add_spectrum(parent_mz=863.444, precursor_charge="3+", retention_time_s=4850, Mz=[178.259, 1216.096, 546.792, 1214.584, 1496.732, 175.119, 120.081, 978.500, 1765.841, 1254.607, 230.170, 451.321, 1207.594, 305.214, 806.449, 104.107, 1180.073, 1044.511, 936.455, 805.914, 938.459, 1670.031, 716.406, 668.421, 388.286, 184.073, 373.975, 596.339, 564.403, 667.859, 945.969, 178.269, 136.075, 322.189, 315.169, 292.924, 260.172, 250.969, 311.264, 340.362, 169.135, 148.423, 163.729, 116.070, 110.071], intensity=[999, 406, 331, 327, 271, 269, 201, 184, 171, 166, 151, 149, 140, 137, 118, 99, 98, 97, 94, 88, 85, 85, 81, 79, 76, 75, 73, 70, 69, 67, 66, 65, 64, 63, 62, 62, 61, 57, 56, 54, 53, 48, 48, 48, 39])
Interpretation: (+304.21)-SGFARPGDLEFEDFSQVINR
Estimated probability: 90%
Next best: n/a
Modifications: a TMTpro tag on the N-terminus
Theoretical neutral mass: 2587.2992 Da
Explained intensity: 40%
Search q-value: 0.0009
Residues whose order the peaks leave open: S1-F3, A4-R5, P6-D8, L9-E10, F11-E12, D13-F14, S15-Q16, V17-N19
Ions assigned:
546.792: b8^2+
1496.732: y12
175.119: y1
120.081: F immonium
978.500: y8
1765.841: y15
1254.607: y10
1207.594: b19^2+
305.214: cleaved tag
806.449: b5-17
1044.511: b16^2+
805.914: b12^2+
716.406: y6
596.339: b3
667.859: b10^2+
315.169: internal-SQV

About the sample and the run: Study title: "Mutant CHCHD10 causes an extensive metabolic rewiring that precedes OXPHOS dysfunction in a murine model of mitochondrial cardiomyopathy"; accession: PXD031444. Sample species: Mus musculus. Sample details: material: heart. The proteins were cleaved with trypsin. The peptide ions were fragmented by HCD; the mass spectrometer was Orbitrap Fusion Lumos.